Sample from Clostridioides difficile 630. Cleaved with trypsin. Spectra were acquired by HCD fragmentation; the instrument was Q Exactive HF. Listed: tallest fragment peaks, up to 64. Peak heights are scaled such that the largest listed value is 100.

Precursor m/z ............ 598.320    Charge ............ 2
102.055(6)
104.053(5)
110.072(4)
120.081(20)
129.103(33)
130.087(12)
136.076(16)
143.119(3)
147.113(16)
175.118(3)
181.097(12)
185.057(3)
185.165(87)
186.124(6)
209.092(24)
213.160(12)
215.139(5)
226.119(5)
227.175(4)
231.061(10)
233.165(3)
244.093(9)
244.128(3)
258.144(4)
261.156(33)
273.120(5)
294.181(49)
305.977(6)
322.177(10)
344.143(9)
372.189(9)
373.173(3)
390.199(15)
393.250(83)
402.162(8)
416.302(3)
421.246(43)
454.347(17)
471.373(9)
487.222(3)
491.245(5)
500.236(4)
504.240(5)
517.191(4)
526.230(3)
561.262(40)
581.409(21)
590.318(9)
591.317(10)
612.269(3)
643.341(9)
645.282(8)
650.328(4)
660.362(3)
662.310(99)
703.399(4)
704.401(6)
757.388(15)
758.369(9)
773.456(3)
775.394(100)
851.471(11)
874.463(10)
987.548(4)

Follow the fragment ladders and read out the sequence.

The uncharged mass of the precursor at m/z 598.320 (2+) is 1194.625 Da.

Stepping through the y ions from the C-terminus, beginning from water plus a proton (19.018):
y1 147.113: +128.095 = K
y2 261.156: +114.043 = N
y3 390.199: +129.043 = E
y4 504.240: +114.041 = N
y5 561.262: +57.022 = G
y6 662.310: +101.048 = T
y7 775.394: +113.084 = L/I
y8 874.463: +99.069 = V
y9 987.548: +113.085 = L/I
Spacing between the final y ion and MH+: 208.08 = possibly A + H

Reading the b ions from the N-terminus, with a proton (1.007) as the start:
b2 209.092: +208.085 = possibly A + H
b3 322.177: +113.085 = L/I
b4 421.246: +99.069 = V

Partial sequence: <gap 208.085>LVLTGNENK. L stands for leucine or isoleucine, which have the same mass.

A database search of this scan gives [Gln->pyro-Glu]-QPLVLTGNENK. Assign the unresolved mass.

Gap 208.085 -> [Gln->pyro-Glu]-QP (208.085)
Peptide mass: 1194.624 Da (calculated).

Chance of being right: 99%
Fragment annotation: 102.055 is immonium E, 129.103 is y1-H2O, 130.087 is y1-NH3, 147.113 is y1, 181.097 is a2, 185.165 is int. LV-CO, 209.092 is b2, 213.160 is int. LV, 215.139 is int. LT, 244.093 is int. NE, 244.128 is y2-NH3, 261.156 is y2, 273.120 is int. TGN, 294.181 is a3, 322.177 is b3, 372.189 is y3-H2O, 373.173 is y3-NH3, 390.199 is y3, 393.250 is a4, 402.162 is int. TGNE, 421.246 is b4, 504.240 is y4, 561.262 is y5, 645.282 is y6-NH3, 662.310 is y6, 757.388 is y7-H2O, 758.369 is y7-NH3, 775.394 is y7, 874.463 is y8, 987.548 is y9